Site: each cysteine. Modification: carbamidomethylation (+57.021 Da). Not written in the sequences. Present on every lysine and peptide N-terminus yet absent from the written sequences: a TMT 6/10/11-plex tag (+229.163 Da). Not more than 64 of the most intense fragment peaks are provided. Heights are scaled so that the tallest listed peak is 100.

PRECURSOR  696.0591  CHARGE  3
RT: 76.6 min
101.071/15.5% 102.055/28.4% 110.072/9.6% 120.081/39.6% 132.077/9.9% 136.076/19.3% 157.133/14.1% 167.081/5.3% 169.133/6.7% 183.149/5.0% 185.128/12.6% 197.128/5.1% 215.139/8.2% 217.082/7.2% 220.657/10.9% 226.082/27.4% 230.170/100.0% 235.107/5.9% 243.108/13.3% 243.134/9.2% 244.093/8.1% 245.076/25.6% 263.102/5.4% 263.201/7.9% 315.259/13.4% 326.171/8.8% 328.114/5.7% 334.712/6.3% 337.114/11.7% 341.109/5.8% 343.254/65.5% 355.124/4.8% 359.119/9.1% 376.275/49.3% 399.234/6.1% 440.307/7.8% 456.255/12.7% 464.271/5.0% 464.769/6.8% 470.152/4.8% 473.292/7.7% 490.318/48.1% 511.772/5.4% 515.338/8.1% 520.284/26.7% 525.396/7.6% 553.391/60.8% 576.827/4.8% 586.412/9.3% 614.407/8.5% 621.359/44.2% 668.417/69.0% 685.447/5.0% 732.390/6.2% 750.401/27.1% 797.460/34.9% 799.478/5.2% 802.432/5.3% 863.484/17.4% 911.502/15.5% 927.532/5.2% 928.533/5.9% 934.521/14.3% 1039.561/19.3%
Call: LPIDENQLALEMNK, confident
Modifications: only the fixed ones
Explained intensity: 74%
Bonds covered: 13 of 13
Species: Homo sapiens
Ions assigned:
101.071/15.5% [immonium Q] 102.055/28.4% [immonium E] 110.072/9.6% [?] 120.081/39.6% [?] 132.077/9.9% [?] 136.076/19.3% [?] 157.133/14.1% [internal LA-CO] 167.081/5.3% [?] 169.133/6.7% [?] 183.149/5.0% [?] 185.128/12.6% [internal LA] 197.128/5.1% [?] 215.139/8.2% [internal LE-CO] 217.082/7.2% [internal DE-CO] 220.657/10.9% [?] 226.082/27.4% [internal EN-H2O] 230.170/100.0% [intact tag] 235.107/5.9% [?] 243.108/13.3% [internal NQ] 243.134/9.2% [internal LE] 244.093/8.1% [internal EN] 245.076/25.6% [internal DE] 263.102/5.4% [?] 263.201/7.9% [?] 315.259/13.4% [a1] 326.171/8.8% [internal PID] 328.114/5.7% [?] 334.712/6.3% [?] 337.114/11.7% [?] 341.109/5.8% [internal DEN-H2O] 343.254/65.5% [b1] 355.124/4.8% [?] 359.119/9.1% [internal DEN] 376.275/49.3% [y1] 399.234/6.1% [?] 440.307/7.8% [b2] 456.255/12.7% [?] 464.271/5.0% [?] 464.769/6.8% [?] 470.152/4.8% [?] 473.292/7.7% [y2-NH3] 490.318/48.1% [y2] 511.772/5.4% [?] 515.338/8.1% [?] 520.284/26.7% [?] 525.396/7.6% [a3] 553.391/60.8% [b3] 576.827/4.8% [?] 586.412/9.3% [?] 614.407/8.5% [?] 621.359/44.2% [y3] 668.417/69.0% [b4] 685.447/5.0% [?] 732.390/6.2% [y4-H2O] 750.401/27.1% [y4] 797.460/34.9% [b5] 799.478/5.2% [?] 802.432/5.3% [?] 863.484/17.4% [y5] 911.502/15.5% [b6] 927.532/5.2% [?] 928.533/5.9% [?] 934.521/14.3% [y6] 1039.561/19.3% [b7]

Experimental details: The sample was taken from Homo sapiens. Sample details: run type: fraction series; material: corneal stroma tissue (surgical lenticule); clinical group: myopia; tmt channels: low myopia (3 pools) and high myopia (3 pools); fraction: fraction 8. The proteins underwent trypsin digestion. Instrument used: Q Exactive. Fragmentation used: HCD.